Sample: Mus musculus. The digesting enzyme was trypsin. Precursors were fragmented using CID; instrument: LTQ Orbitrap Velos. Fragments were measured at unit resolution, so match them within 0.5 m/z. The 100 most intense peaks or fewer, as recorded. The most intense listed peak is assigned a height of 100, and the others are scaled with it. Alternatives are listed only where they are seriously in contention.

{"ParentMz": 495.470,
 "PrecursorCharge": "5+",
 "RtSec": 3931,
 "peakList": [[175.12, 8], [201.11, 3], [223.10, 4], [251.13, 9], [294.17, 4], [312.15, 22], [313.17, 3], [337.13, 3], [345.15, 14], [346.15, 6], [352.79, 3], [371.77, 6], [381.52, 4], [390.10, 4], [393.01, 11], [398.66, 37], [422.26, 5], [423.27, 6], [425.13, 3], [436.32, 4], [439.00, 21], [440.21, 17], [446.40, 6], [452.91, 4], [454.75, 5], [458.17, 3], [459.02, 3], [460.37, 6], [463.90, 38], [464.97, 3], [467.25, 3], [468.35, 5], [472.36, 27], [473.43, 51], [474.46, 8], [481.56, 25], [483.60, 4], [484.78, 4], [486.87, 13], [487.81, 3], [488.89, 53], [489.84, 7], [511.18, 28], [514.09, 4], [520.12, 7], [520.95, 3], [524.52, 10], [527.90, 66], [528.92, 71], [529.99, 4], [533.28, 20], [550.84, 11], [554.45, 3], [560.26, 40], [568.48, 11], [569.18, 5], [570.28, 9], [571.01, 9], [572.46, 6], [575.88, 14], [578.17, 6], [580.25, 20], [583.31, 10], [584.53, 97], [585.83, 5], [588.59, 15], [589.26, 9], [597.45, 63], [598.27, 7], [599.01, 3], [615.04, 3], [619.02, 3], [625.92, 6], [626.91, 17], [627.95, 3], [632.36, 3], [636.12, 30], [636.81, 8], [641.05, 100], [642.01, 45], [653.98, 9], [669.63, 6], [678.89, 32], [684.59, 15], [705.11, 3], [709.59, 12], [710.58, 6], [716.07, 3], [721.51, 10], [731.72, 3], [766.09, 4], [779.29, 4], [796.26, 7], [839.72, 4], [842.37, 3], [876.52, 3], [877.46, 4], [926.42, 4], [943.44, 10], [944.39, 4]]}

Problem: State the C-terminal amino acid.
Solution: It is arginine (R).

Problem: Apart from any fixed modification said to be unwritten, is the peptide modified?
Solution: Yes. Reportable: a TMT 6/10/11-plex tag on the N-terminus and N-ethylmaleimide on C13.

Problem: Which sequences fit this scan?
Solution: {"(+229.16)-DQLRPSQLLHLFC(+125.05)QQHR": "near certain"}

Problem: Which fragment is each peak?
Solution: 641.05 [b9++]; 584.53 [b8++]; 528.92 [y7++]; 527.90 [b7++]; 597.45 [y8++]; 473.43 [b2 or b10+++]; 560.26 [b12+++]; 463.90 [b6++]; 398.66 [y8+++ or y5++]; 678.89 [b14+++]; 636.12 [b13+++]; 472.36 [y6++]; 312.15 [y2]; 345.15 [b1]; 709.59 [b10++]; 568.48 [y4 or b3-H2O]; 721.51 [b15+++]; 943.44 [y6]; 653.98 [y9++]; 175.12 [y1]; 796.26 [y5]; 944.39 [y6 isotope]

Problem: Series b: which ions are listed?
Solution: b1, b6, b7, b8, b9, b10, b12, b13, b14 and b15.

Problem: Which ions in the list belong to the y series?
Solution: y1, y2, y5, y6, y7, y8 and y9.